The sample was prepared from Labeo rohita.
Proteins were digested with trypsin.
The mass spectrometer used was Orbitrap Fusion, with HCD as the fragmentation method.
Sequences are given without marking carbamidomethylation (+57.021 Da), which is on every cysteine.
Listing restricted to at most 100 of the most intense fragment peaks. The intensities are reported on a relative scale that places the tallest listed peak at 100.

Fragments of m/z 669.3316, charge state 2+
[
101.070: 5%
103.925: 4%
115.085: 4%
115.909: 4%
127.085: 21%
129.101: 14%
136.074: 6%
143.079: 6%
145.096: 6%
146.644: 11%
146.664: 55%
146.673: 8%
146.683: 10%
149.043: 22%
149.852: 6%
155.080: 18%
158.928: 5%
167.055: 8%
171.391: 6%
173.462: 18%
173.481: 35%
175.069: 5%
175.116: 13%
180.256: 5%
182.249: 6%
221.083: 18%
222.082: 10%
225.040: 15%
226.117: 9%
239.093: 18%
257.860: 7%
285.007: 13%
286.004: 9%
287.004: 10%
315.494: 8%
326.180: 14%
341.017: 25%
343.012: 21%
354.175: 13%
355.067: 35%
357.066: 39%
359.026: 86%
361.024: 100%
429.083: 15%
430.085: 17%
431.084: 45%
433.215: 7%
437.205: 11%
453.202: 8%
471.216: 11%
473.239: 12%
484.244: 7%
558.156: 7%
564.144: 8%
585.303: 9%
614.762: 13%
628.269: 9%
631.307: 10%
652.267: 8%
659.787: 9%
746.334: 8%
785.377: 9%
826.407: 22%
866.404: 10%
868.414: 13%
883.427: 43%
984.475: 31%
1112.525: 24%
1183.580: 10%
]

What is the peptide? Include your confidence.
* GPAGATGPSGPQGQR	0.99

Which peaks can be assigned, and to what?
175.116 y1
585.303 y5
826.407 y8
883.427 y9
984.475 y10
1112.525 y12
1183.580 y13
155.080 b2
226.117 b3
354.175 b5
471.216 y4-NH3
866.404 y9-NH3
433.215 y9-H2O++
437.205 b6-H2O
127.085 a2
326.180 a5
101.070 imm Q

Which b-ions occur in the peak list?
b2, b3 and b5.

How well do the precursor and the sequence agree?
Calculation gives m/z 669.3315, hence an error of +0.2 ppm.